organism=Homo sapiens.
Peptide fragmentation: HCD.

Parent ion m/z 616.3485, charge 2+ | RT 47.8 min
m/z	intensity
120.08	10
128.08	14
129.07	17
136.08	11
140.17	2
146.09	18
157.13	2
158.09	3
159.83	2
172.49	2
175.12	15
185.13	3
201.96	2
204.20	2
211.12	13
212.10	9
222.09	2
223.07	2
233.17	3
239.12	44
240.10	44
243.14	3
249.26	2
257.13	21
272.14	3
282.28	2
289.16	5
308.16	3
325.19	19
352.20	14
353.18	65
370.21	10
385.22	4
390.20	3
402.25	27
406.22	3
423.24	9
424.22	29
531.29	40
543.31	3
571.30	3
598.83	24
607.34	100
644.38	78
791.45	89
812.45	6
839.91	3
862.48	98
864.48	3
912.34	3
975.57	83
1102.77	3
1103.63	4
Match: QQLAFLEINR
Confidence: 0.99
Other possibilities: none
Modifications: none; Molecular formula: C55H90N16O16; Mass error: +8.4 ppm; Intensity explained: 83%; Backbone bonds with an ion: 9 of 9; Organism: Homo sapiens; Neutral mass: 1230.682 Da
Peak labels:
  120.08 imm F
  157.13 internal LA-CO
  158.09 y1-NH3
  175.12 y1
  185.13 internal LA
  239.12 b2-H2O
  240.10 b2-NH3
  243.14 internal LE
  257.13 b2
  272.14 y2-NH3
  289.16 y2
  352.20 b3-H2O
  353.18 b3-NH3
  370.21 b3
  385.22 y3-NH3
  390.20 internal FLE
  402.25 y3
  423.24 b4-H2O
  424.22 b4-NH3
  531.29 y4
  543.31 y9-H2O²⁺
  571.30 b5-NH3
  607.34 precursor-H2O²⁺
  644.38 y5
  791.45 y6
  862.48 y7
  975.57 y8
  1103.63 y9